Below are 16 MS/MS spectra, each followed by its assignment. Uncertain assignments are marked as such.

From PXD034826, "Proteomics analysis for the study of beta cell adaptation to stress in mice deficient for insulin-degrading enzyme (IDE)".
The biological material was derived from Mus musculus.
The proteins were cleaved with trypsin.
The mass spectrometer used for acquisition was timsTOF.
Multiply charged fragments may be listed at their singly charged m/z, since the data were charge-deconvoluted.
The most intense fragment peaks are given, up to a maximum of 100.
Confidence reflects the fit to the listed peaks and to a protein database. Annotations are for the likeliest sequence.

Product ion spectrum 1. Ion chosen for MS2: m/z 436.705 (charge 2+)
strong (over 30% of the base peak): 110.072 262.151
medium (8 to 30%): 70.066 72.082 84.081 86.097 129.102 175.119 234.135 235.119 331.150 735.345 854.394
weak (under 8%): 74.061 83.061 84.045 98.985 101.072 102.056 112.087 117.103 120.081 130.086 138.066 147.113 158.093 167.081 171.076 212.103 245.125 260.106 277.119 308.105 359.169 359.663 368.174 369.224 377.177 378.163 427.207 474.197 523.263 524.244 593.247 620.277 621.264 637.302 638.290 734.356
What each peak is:
* 175.119 = y1 +R
* 262.151 = y2 +S
* 377.177 = y3 +N[+0.9840]
* 524.244 = y4 +F
* 638.290 = y5 +N
* 735.345 = y6 +P
* 368.174 = y6^2
* 235.119 = b2 +HP
* 158.093 = y1-NH3
* 245.125 = y2-NH3
* 359.169 = y3-H2O
* 620.277 = y5-H2O
* 621.264 = y5-NH3
* 359.663 = y6-NH3^2
* 331.150 = b3-H2O
* 593.247 = b5-H2O
* 212.103 = internal-PN
* 474.197 = internal-PNFN[+0.9840]
* 70.066 = imm. P
* 110.072 = imm. H
* 112.087 = imm. R-NH3
* 120.081 = imm. F
Best match: HPNFN[+0.9840]SR [99%]
Cleavages seen: 6 of 6; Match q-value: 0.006; Residues the ladder does not order: none

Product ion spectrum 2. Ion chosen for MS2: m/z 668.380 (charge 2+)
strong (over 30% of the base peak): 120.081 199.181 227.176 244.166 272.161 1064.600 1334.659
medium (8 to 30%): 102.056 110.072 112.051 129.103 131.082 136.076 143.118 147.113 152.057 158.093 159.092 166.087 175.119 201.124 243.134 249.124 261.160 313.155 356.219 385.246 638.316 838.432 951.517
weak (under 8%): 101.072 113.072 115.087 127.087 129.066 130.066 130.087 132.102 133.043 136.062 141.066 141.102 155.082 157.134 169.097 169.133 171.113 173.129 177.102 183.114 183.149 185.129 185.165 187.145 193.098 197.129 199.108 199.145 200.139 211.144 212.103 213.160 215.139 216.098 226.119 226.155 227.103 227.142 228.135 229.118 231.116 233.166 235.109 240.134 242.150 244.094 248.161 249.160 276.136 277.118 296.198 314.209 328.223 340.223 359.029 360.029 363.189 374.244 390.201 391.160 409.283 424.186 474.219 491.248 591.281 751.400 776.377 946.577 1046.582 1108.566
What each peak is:
* 147.113 = y1 +K
* 248.161 = y2 +T
* 363.189 = y3 +D
* 491.248 = y4 +Q
* 638.316 = y5 +F
* 751.400 = y6 +I
* 838.432 = y7 +S
* 951.517 = y8 +L
* 1064.600 = y9 +L
* 272.161 = b2 +[+57.0215]-TL
* 385.246 = b3 +L
* 129.103 = y1-H2O
* 130.087 = y1-NH3
* 474.219 = y4-NH3
* 1046.582 = y9-H2O
* 131.082 = a1
* 244.166 = a2
* 296.198 = internal-LLS-H2O
* 314.209 = internal-LLS
* 391.160 = internal-FQD
* 101.072 = imm. Q
* 120.081 = imm. F
Best match: [+57.0215]-TLLLSIFQDTK [45%]

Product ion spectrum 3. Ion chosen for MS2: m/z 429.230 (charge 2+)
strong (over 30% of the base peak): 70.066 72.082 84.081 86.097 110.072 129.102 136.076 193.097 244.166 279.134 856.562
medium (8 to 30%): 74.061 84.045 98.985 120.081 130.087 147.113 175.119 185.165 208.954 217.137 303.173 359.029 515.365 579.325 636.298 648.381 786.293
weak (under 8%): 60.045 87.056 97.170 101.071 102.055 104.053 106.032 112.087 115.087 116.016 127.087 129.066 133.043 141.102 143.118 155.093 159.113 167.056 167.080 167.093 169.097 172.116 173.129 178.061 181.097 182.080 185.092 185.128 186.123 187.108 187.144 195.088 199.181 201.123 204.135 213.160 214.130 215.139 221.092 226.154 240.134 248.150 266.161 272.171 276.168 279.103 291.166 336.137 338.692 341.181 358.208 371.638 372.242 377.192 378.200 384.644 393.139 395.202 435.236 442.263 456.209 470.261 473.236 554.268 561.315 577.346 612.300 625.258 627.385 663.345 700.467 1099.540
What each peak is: no assignments
Best match: unidentified

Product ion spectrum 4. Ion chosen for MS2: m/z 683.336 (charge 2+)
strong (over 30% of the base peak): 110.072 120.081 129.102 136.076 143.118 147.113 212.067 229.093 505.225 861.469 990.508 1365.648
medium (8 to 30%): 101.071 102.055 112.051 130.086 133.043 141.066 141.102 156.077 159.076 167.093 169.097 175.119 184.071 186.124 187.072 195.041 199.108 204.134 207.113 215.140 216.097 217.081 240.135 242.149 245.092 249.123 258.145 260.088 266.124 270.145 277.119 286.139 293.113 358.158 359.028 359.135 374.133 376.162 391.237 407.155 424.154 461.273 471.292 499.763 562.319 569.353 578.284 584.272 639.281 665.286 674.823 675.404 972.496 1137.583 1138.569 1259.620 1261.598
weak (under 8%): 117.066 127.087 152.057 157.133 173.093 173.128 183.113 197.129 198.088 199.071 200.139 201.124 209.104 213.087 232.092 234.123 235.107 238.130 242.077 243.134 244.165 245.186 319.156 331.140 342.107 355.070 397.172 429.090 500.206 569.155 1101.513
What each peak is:
* 147.113 = y1 +K
* 461.273 = y3 +K[+57.0215]E
* 562.319 = y4 +T
* 675.404 = y5 +I
* 861.469 = y7 +GE
* 990.508 = y8 +E
* 1137.583 = y9 +F
* 229.093 = b2 +NN
* 376.162 = b3 +F
* 129.102 = y1-H2O
* 130.086 = y1-NH3
* 258.145 = y2-H2O
* 972.496 = y8-H2O
* 212.067 = b2-NH3
* 359.135 = b3-NH3
* 674.823 = precursor-NH3^2
* 102.055 = imm. E
* 120.081 = imm. F
Best match: NNFEGEITK[+57.0215]EK [70%]

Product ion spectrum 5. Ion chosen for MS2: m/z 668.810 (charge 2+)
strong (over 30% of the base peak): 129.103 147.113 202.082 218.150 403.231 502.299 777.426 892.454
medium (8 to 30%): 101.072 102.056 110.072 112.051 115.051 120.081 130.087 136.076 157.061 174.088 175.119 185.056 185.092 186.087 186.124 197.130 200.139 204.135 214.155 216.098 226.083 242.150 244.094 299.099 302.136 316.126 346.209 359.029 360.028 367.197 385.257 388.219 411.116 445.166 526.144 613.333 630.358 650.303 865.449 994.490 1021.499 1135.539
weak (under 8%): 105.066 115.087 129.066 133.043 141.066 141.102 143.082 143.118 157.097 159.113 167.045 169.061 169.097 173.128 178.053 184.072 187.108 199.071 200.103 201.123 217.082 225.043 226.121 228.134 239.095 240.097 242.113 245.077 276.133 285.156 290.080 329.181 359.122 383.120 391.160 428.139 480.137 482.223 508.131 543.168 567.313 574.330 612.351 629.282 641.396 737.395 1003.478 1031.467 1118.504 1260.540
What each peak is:
* 147.113 = y1 +K
* 218.150 = y2 +A
* 346.209 = y3 +Q
* 403.231 = y4 +G
* 502.299 = y5 +V
* 630.358 = y6 +Q
* 777.426 = y7 +F
* 892.454 = y8 +D
* 1021.499 = y9 +E
* 1135.539 = y10 +N
* 202.082 = b2 +SN
* 316.126 = b3 +N
* 445.166 = b4 +E
* 129.103 = y1-H2O
* 130.087 = y1-NH3
* 200.139 = y2-H2O
* 201.123 = y2-NH3
* 329.181 = y3-NH3
* 613.333 = y6-NH3
* 1003.478 = y9-H2O
* 1118.504 = y10-NH3
* 184.072 = b2-H2O
* 185.056 = b2-NH3
* 299.099 = b3-NH3
* 428.139 = b4-NH3
* 543.168 = b5-NH3
* 174.088 = a2
* 157.097 = internal-VG
* 186.087 = internal-GQ
* 200.103 = internal-QA
* 216.098 = internal-NE-CO
* 217.082 = internal-ED-CO
* 226.083 = internal-NE-H2O
* 228.134 = internal-QV
* 244.094 = internal-NE
* 245.077 = internal-ED
* 276.133 = internal-FQ
* 285.156 = internal-QVG
* 359.122 = internal-NED
* 391.160 = internal-DFQ
* 101.072 = imm. Q
* 102.056 = imm. E
* 120.081 = imm. F
Best match: SNNEDFQVGQAK [99%]
Cleavages seen: 10 of 11; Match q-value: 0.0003; Organism: Mus musculus; Residues the ladder does not order: S1-N2

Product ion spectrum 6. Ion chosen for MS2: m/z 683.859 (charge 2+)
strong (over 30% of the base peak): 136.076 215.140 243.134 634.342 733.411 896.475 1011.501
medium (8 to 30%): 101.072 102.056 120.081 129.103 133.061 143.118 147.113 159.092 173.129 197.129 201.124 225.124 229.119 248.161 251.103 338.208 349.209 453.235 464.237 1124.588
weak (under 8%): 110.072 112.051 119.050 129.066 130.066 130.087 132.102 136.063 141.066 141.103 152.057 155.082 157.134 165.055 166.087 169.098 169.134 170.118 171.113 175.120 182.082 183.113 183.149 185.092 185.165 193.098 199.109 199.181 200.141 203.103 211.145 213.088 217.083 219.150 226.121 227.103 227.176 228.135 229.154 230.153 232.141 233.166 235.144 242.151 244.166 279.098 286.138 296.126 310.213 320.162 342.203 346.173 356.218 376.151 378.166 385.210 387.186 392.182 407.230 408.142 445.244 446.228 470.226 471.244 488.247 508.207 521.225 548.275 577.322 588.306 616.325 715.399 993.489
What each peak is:
* 147.113 = y1 +K
* 248.161 = y2 +T
* 349.209 = y3 +T
* 464.237 = y4 +D
* 577.322 = y5 +L
* 634.342 = y6 +G
* 733.411 = y7 +V
* 896.475 = y8 +Y
* 1011.501 = y9 +D
* 1124.588 = y10 +L
* 243.134 = b2 +EL
* 356.218 = b3 +L
* 471.244 = b4 +D
* 129.103 = y1-H2O
* 130.087 = y1-NH3
* 230.153 = y2-H2O
* 446.228 = y4-H2O
* 616.325 = y6-H2O
* 715.399 = y7-H2O
* 993.489 = y9-H2O
* 225.124 = b2-H2O
* 338.208 = b3-H2O
* 453.235 = b4-H2O
* 102.056 = a1
* 215.140 = a2
* 143.118 = internal-GL-CO
* 171.113 = internal-GL
* 185.092 = internal-TT-H2O
* 199.181 = internal-LL-CO
* 201.124 = internal-LD-CO
* 203.103 = internal-TT
* 217.083 = internal-DT
* 227.176 = internal-LL
* 229.119 = internal-LD
* 251.103 = internal-DY-CO
* 279.098 = internal-DY
* 286.138 = internal-GLD
* 320.162 = internal-YVG
* 342.203 = internal-LLD
* 378.166 = internal-DYV
* 385.210 = internal-VGLD
* 387.186 = internal-GLDT
* 392.182 = internal-LDY
* 136.076 = imm. Y
Best match: ELLDYVGLDTTK [99%]
Cleavages seen: 10 of 11; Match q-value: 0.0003; Organism: Mus musculus; Residues the ladder does not order: E1-L2

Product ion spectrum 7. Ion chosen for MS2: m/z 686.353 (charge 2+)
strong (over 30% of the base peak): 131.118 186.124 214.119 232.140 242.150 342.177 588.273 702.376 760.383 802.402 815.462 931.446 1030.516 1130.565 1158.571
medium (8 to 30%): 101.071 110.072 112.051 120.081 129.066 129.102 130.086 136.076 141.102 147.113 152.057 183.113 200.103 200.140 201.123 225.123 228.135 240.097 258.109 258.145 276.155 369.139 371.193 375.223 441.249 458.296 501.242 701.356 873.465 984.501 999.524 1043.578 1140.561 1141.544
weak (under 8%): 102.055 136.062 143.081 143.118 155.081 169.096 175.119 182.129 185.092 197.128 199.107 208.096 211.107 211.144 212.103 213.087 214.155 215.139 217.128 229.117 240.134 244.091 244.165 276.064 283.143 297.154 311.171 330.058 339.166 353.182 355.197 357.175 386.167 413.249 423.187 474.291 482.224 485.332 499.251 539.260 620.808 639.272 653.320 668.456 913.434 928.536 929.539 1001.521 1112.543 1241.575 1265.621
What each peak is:
* 147.113 = y1 +K
* 276.155 = y2 +E
* 375.223 = y3 +V
* 474.291 = y4 +V
* 760.383 = y7 +GND
* 873.465 = y8 +L
* 1001.521 = y9 +Q
* 1130.565 = y10 +E
* 242.150 = b2 +LQ
* 371.193 = b3 +E
* 499.251 = b4 +Q
* 129.102 = y1-H2O
* 130.086 = y1-NH3
* 258.145 = y2-H2O
* 984.501 = y9-NH3
* 620.808 = y11-H2O^2
* 225.123 = b2-NH3
* 353.182 = b3-H2O
* 482.224 = b4-NH3
* 214.155 = a2
* 386.167 = internal-QEQ
* 101.071 = imm. Q
* 102.055 = imm. E
Best match: LQEQLGNDVVEK [90%]
Cleavages seen: 8 of 11; Residues the ladder does not order: L1-Q2, G6-D8

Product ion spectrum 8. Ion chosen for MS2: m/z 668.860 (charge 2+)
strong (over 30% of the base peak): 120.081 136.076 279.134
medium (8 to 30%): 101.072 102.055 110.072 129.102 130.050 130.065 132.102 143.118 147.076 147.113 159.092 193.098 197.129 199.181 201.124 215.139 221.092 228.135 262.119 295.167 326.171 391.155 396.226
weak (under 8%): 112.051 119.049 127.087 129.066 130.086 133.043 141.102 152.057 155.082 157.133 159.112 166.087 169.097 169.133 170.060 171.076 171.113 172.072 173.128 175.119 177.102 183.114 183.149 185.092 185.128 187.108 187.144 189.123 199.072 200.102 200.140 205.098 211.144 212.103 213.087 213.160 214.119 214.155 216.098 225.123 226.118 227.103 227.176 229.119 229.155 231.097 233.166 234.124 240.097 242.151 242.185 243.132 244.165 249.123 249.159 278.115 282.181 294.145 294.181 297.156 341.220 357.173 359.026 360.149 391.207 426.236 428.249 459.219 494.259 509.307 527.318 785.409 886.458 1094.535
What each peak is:
* 132.102 = y1 +L
* 295.167 = y2 +Y
* 201.124 = b2 +IS
* 428.249 = b5 +VAG
* 527.318 = b6 +V
* 886.458 = b10
* 183.114 = b2-H2O
* 282.181 = b3-H2O
* 509.307 = b6-H2O
* 173.128 = a2
* 228.135 = internal-VAG
* 360.149 = internal-TSGN
* 136.076 = imm. Y
Best match: ISVAGVTSGNVGYL [80%]

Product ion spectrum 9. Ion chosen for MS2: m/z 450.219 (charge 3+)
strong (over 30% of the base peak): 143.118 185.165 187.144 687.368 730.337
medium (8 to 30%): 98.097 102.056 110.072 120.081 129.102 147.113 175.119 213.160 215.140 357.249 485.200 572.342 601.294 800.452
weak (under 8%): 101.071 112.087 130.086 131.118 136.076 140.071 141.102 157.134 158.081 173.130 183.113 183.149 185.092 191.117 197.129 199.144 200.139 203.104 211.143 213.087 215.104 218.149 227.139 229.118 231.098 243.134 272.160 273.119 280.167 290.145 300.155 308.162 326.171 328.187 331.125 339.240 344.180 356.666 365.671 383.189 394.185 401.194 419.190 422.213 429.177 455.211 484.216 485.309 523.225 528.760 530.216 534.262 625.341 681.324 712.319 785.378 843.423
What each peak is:
* 243.134 = b2 +EI
* 308.162 = b5^2 +RTD
* 730.337 = b6 +D
* 365.671 = b6^2
* 843.423 = b7 +L
* 422.213 = b7^2
* 215.104 = y2-H2O
* 328.187 = y3-H2O
* 601.294 = y5-H2O
* 191.117 = b3-H2O^2
* 712.319 = b6-H2O
* 356.666 = b6-H2O^2
* 102.056 = a1
* 215.140 = a2
* 112.087 = imm. R-NH3
Best match: EIRTDDLC[+57.0215]LDV [35%]

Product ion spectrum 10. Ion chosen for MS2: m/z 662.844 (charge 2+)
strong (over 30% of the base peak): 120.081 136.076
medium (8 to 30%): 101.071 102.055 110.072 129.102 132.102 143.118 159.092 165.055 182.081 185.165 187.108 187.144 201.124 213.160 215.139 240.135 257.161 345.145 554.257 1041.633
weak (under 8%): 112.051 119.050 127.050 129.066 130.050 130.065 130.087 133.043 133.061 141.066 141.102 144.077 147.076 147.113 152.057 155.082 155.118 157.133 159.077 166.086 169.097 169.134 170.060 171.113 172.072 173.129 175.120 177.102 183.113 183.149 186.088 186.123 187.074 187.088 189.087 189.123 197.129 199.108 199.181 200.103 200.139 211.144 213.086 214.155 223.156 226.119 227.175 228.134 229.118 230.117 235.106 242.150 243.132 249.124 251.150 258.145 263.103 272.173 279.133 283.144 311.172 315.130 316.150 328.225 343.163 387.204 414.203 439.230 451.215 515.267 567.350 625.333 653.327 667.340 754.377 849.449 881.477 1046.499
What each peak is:
* 182.081 = y1 +Y
* 345.145 = y2 +Y
* 215.139 = b2 +TI
* 328.225 = b3 +L
* 567.350 = b6 +PAA
* 881.477 = b9 +AQD
* 197.129 = b2-H2O
* 187.144 = a2
* 240.135 = internal-PAA
* 311.172 = internal-PAAA
* 315.130 = internal-AQD
* 343.163 = internal-QDV
* 439.230 = internal-PAAAQ
* 554.257 = internal-PAAAQD
* 101.071 = imm. Q
* 136.076 = imm. Y
Best match: TILPAAAQDVYY [75%]

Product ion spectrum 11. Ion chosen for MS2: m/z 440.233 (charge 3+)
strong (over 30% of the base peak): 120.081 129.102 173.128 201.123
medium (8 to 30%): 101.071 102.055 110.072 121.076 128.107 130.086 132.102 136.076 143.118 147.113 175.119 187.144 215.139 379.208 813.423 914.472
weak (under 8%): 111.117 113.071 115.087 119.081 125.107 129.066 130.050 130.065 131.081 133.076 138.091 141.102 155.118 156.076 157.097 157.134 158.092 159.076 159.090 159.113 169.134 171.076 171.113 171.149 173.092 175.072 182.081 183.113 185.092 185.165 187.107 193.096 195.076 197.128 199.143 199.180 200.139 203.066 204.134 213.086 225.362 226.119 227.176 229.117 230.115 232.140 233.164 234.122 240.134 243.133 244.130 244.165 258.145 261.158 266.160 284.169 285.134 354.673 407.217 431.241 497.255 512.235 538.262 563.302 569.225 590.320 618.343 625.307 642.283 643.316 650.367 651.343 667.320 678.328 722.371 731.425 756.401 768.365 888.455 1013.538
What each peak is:
* 147.113 = y1 +K
* 284.169 = y2 +H
* 431.241 = y3 +F
* 159.076 = b1 +[+57.0215]-T
* 258.145 = b2 +V
* 888.455 = b8
* 129.102 = y1-H2O
* 130.086 = y1-NH3
* 266.160 = y2-H2O
* 240.134 = b2-H2O
* 131.081 = a1
* 102.055 = imm. E
* 110.072 = imm. H
* 120.081 = imm. F
Best match: [+57.0215]-TVVTGIEMFHK [15%]; alternatively TVMVHGFTLGEK [10%]; alternatively TVVTGIEM[+57.0215]FHK [5%]

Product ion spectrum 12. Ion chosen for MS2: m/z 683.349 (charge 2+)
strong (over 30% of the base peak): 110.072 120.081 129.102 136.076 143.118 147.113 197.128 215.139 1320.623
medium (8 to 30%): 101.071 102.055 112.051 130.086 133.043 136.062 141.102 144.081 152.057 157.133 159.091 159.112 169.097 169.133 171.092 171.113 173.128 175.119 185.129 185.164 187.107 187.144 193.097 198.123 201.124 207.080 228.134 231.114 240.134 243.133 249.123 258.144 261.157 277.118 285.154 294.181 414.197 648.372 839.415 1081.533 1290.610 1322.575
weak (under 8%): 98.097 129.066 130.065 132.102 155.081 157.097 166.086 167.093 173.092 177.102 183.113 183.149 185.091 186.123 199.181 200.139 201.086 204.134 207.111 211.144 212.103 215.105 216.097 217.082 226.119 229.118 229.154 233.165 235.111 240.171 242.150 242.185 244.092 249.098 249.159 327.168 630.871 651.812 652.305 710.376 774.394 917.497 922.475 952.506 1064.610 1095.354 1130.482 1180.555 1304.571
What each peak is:
* 147.113 = y1 +K
* 294.181 = y2 +F
* 710.376 = y6
* 839.415 = y7 +E
* 952.506 = y8 +L
* 1081.533 = y9 +E
* 171.113 = b1 +[+57.0215]-L
* 285.154 = b2 +N
* 414.197 = b3 +E
* 129.102 = y1-H2O
* 130.086 = y1-NH3
* 143.118 = a1
* 102.055 = imm. E
* 120.081 = imm. F
Best match: [+57.0215]-LNELESDLTFK [75%]

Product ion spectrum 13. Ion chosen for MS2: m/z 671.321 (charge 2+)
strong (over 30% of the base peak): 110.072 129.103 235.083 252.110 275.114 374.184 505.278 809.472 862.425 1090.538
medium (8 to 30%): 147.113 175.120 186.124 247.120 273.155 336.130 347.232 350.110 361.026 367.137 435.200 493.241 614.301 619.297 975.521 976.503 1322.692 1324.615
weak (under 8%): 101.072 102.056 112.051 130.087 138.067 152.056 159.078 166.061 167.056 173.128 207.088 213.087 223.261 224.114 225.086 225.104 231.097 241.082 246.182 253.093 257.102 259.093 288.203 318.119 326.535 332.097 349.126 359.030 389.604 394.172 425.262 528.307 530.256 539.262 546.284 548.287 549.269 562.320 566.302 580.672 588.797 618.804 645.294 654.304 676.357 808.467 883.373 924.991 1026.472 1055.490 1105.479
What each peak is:
* 175.120 = y1 +R
* 288.203 = y2 +L
* 425.262 = y3 +H
* 562.320 = y4 +H
* 676.357 = y5 +N
* 862.425 = y7 +GE
* 975.521 = y8 +L
* 1090.538 = y9 +D
* 614.301 = y10^2 +H
* 252.110 = b2 +NH
* 367.137 = b3 +D
* 235.083 = b2-NH3
* 349.126 = b3-H2O
* 350.110 = b3-NH3
* 224.114 = a2
* 102.056 = imm. E
* 110.072 = imm. H
Best match: NHDLGENHHLR [99%]
Cleavages seen: 9 of 10; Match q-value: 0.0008; Residues the ladder does not order: G5-E6

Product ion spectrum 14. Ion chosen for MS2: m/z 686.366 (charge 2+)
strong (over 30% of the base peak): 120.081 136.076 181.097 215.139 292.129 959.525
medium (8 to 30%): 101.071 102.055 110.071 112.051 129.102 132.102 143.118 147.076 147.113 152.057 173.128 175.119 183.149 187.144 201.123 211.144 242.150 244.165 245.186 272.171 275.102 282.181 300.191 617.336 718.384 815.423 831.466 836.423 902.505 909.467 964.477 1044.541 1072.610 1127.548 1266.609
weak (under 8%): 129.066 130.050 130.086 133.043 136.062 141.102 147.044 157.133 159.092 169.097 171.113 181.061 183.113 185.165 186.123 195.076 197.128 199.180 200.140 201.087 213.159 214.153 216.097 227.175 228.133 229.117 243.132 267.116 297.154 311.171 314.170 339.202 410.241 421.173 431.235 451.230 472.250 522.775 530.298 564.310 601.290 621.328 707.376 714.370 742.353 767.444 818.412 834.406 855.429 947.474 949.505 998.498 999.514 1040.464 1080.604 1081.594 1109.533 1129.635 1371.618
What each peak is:
* 132.102 = y1 +L
* 245.186 = y2 +L
* 767.444 = y7
* 1080.604 = y10 +EAL
* 292.129 = b2 +YQ
* 421.173 = b3 +E
* 742.353 = b6 +ALH
* 855.429 = b7 +L
* 1127.548 = b10 +GSQ
* 227.175 = y2-H2O
* 275.102 = b2-NH3
* 1109.533 = b10-H2O
* 314.170 = internal-EAL
* 451.230 = internal-EALH
* 101.071 = imm. Q
* 102.055 = imm. E
* 110.071 = imm. H
* 136.076 = imm. Y
Best match: YQEALHLGSQLL [85%]
Cleavages seen: 7 of 11; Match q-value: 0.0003; Organism: Mus musculus; Residues the ladder does not order: Y1-Q2, A4-L5, G8-Q10

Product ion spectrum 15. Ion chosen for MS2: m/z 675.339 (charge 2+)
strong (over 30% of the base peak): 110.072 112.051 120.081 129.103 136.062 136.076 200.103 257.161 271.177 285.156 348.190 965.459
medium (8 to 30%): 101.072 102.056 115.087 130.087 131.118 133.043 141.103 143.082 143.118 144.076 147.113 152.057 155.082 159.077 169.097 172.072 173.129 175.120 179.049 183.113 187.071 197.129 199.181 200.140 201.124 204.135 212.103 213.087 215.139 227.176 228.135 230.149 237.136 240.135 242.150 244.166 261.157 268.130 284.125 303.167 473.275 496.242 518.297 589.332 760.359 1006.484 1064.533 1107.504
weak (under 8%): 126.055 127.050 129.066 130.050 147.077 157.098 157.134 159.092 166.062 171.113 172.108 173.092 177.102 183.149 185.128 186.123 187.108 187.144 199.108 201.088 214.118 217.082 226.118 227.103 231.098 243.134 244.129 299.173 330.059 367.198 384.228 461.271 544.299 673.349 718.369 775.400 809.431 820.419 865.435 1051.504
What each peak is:
* 147.113 = y1 +K
* 204.135 = y2 +G
* 518.297 = y5 +AKD
* 589.332 = y6 +A
* 367.198 = y8^2 +SG
* 820.419 = y9 +S
* 760.359 = b8
* 129.103 = y1-H2O
* 130.087 = y1-NH3
* 186.123 = y2-H2O
* 187.108 = y2-NH3
* 199.108 = b2-NH3
* 303.167 = a3
Best match: KSDTPSSGAAKDGK with an M+1 precursor [40%]

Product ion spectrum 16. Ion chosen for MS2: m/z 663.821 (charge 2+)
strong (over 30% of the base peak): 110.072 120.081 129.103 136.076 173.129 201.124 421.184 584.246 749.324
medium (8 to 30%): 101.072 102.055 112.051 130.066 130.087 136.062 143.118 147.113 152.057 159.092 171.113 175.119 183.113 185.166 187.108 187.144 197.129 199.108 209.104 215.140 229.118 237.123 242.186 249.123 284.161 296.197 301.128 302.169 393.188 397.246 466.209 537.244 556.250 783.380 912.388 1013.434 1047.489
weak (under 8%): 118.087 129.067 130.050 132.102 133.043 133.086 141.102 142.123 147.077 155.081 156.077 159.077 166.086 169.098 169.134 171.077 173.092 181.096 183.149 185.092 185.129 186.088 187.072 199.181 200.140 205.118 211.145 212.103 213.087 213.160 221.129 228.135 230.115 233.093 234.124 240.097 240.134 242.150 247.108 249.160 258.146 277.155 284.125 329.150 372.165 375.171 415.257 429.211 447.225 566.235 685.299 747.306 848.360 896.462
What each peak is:
* 166.086 = y1 +F
* 329.150 = y2 +Y
* 466.209 = y3 +H
* 537.244 = y4 +A
* 749.324 = y6 +PD
* 375.171 = y6^2
* 912.388 = y7 +Y
* 1013.434 = y8 +T
* 201.124 = b2 +LS
* 415.257 = b4 +LT
* 183.113 = b2-H2O
* 296.197 = b3-H2O
* 397.246 = b4-H2O
* 173.129 = a2
* 159.077 = internal-DA-CO
* 185.092 = internal-PD-CO
* 187.072 = internal-DA
* 187.144 = internal-LT-CO
* 197.129 = internal-LT-H2O
* 209.104 = internal-AH
* 213.087 = internal-PD
* 215.140 = internal-LT
* 284.125 = internal-PDA
* 284.161 = internal-SLT-H2O
* 301.128 = internal-HY
* 302.169 = internal-SLT
* 372.165 = internal-AHY
* 421.184 = internal-PDAH
* 584.246 = internal-PDAHY
* 110.072 = imm. H
* 120.081 = imm. F
* 136.076 = imm. Y
Best match: LSLTYPDAHYF [99%]
Cleavages seen: 8 of 10; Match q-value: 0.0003; Organism: Mus musculus; Residues the ladder does not order: L1-S2, P6-D7